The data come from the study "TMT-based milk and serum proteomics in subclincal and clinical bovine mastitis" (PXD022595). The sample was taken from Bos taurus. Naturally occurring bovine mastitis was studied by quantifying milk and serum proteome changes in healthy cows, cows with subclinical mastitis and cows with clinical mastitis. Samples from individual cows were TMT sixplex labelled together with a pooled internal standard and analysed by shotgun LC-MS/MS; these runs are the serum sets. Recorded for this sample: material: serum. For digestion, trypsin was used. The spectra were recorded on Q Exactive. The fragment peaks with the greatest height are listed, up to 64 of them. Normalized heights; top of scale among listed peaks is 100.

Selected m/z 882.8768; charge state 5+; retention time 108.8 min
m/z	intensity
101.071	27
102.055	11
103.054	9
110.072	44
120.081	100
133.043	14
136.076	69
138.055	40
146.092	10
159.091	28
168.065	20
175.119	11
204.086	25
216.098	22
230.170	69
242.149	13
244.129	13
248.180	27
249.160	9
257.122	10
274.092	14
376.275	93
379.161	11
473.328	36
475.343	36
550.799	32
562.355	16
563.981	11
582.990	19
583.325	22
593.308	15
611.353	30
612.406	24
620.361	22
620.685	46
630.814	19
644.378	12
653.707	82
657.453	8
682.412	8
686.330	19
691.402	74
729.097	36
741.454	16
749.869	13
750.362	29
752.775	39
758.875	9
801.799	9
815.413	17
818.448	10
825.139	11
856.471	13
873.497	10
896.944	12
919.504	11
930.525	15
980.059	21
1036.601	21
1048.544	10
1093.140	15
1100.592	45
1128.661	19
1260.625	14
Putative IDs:
#1 FK[TMT6plex]DLGEEHFK[TMT6plex]GLVLIAFSQYLQQC[Carbamidomethyl]PFDEHVK[TMT6plex]	0.99
Modified residues: a TMT 6/10/11-plex tag on K2, a TMT 6/10/11-plex tag on K10, carbamidomethylation on C24 and a TMT 6/10/11-plex tag on K31; Chemical formula: C197[13C]12H316N45[15N]3O54S; Error: -0.3 ppm; Bonds covered: 21 of 30; Protein: Albumin (ALB, P02769); Location: 35-65; Neutral mass: 4409.348 Da; Order taken from the database: F1-D3, L4-E6, F9-K10, S18-Q19, P25-F26, D27-E28
Matched peaks:
101.071	27	imm(Q)
102.055	11	imm(E)
103.054	9	none
110.072	44	imm(H)
120.081	100	imm(F)
133.043	14	imm(C(cam))
136.076	69	imm(Y)
138.055	40	none
146.092	10	none
159.091	28	none
168.065	20	none
175.119	11	none
204.086	25	none
216.098	22	SQ internal
230.170	69	whole tag
242.149	13	LQ internal
244.129	13	none
248.180	27	none
249.160	9	none
257.122	10	QQ internal
274.092	14	none
376.275	93	y(1)
379.161	11	SQY internal
473.328	36	none
475.343	36	y(2)
550.799	32	y(7)++
562.355	16	FK[TMT6plex]G internal
563.981	11	b(10)+++
582.990	19	b(11)+++
583.325	22	b(11)+++ 13C
593.308	15	b(8)++
611.353	30	none
612.406	24	y(3)
620.361	22	b(3)
620.685	46	b(12)+++
630.814	19	y(8)++
644.378	12	none
653.707	82	b(13)+++
657.453	8	none
682.412	8	none
686.330	19	y(9)-NH3++
691.402	74	b(14)+++
729.097	36	b(15)+++
741.454	16	none
749.869	13	y(10)-H2O++
750.362	29	y(10)-NH3++
752.775	39	b(16)+++
758.875	9	y(10)++
801.799	9	b(17)+++
815.413	17	y(11)++
818.448	10	none
825.139	11	none
856.471	13	y(5)
873.497	10	b(19)+++
896.944	12	y(12)++
919.504	11	b(6)
930.525	15	b(12)++
980.059	21	b(13)++
1036.601	21	b(14)++
1048.544	10	b(7)
1093.140	15	b(15)++
1100.592	45	y(7)
1128.661	19	b(16)++
1260.625	14	y(8)